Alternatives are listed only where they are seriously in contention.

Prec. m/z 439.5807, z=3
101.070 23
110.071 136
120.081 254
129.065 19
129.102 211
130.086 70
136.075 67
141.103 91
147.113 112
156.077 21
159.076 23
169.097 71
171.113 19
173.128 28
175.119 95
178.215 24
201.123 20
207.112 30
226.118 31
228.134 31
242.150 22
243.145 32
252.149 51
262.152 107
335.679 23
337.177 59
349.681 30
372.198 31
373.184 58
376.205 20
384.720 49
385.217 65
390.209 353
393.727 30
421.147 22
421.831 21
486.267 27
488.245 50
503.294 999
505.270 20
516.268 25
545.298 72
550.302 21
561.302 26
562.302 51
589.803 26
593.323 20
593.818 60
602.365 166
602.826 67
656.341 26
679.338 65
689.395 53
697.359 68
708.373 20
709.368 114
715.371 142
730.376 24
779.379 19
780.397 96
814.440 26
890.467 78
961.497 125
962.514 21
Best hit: INKASNSVLQSR
Reliability: very strong, 99%
Formula: C54H97N19O19; Calculated monoisotopic mass: 1315.7208 Da; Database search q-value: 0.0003; Measured neutral mass: 1315.720 Da; Termini: one end was not made by the enzyme; Order taken from the database: I1-N2, S5-N6
Identified fragments: imm. Q = 101.070, internal AS = 159.076, y(1) = 175.119, b(2) = 228.134, internal LQ = 242.150, y(4)-H2O++ = 243.145, y(4)++ = 252.149, y(2) = 262.152, b(7)-NH3++ = 349.681, y(3)-H2O = 372.198, y(3)-NH3 = 373.184, y(3) = 390.209, y(4)-NH3 = 486.267, y(4) = 503.294, y(10)++ = 545.298, y(11)-H2O++ = 593.323, y(11)-NH3++ = 593.818, y(5) = 602.365, y(6) = 689.395, b(7)-H2O = 697.359, b(7) = 715.371, b(8) = 814.440, y(8) = 890.467, y(9) = 961.497, y(9) isotope = 962.514

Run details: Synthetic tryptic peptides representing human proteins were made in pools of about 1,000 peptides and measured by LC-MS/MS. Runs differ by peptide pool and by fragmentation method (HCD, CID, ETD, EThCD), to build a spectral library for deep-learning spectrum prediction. Experimental condition: run type: standard; material: synthetic tryptic peptide pool. Note that the data were acquired on Orbitrap Fusion ETD with HCD fragmentation. These are synthetic peptides, not a digest.